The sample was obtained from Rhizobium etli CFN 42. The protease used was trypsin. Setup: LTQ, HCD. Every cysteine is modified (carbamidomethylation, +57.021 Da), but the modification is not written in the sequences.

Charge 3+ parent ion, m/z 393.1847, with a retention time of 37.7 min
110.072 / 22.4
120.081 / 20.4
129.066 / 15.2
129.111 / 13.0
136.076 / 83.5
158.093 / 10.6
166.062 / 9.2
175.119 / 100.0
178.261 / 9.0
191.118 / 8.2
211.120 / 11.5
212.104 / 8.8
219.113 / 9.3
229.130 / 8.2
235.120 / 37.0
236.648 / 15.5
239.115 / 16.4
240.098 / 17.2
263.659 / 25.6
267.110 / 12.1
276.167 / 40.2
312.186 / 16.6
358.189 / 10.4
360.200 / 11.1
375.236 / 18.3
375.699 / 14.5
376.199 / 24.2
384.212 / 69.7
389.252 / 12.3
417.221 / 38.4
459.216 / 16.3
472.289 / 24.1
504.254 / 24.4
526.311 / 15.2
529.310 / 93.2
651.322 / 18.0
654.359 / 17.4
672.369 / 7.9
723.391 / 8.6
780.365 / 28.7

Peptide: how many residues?
Number of residues: 10.

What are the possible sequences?
YPHEFSGGQR
Reliability: 0.99

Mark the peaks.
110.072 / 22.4 [Imm-H]
120.081 / 20.4 [Imm-F]
129.066 / 15.2 [n/a]
129.111 / 13.0 [n/a]
136.076 / 83.5 [Imm-Y]
158.093 / 10.6 [y1-17]
166.062 / 9.2 [n/a]
175.119 / 100.0 [y1]
178.261 / 9.0 [n/a]
191.118 / 8.2 [n/a]
211.120 / 11.5 [n/a]
212.104 / 8.8 [n/a]
219.113 / 9.3 [n/a]
229.130 / 8.2 [n/a]
235.120 / 37.0 [n/a]
236.648 / 15.5 [n/a]
239.115 / 16.4 [n/a]
240.098 / 17.2 [n/a]
263.659 / 25.6 [n/a]
267.110 / 12.1 [n/a]
276.167 / 40.2 [n/a]
312.186 / 16.6 [n/a]
358.189 / 10.4 [n/a]
360.200 / 11.1 [y3]
375.236 / 18.3 [n/a]
375.699 / 14.5 [n/a]
376.199 / 24.2 [n/a]
384.212 / 69.7 [n/a]
389.252 / 12.3 [n/a]
417.221 / 38.4 [y4]
459.216 / 16.3 [y8(2+)]
472.289 / 24.1 [n/a]
504.254 / 24.4 [y5]
526.311 / 15.2 [n/a]
529.310 / 93.2 [n/a]
651.322 / 18.0 [y6]
654.359 / 17.4 [n/a]
672.369 / 7.9 [n/a]
723.391 / 8.6 [n/a]
780.365 / 28.7 [y7]

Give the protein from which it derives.
Glutathione import ATP-binding protein GsiA (RHE_PE00345, Q2K0Y6), residues 456 to 465 (other genes whose proteins hold it: 1).

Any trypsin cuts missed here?
It has none.

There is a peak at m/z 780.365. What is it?
m/z 780.365, ion y7, the last 7 residues (EFSGGQR), charge 1+.

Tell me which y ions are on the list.
y1, y3, y4, y5, y6, y7 and y8.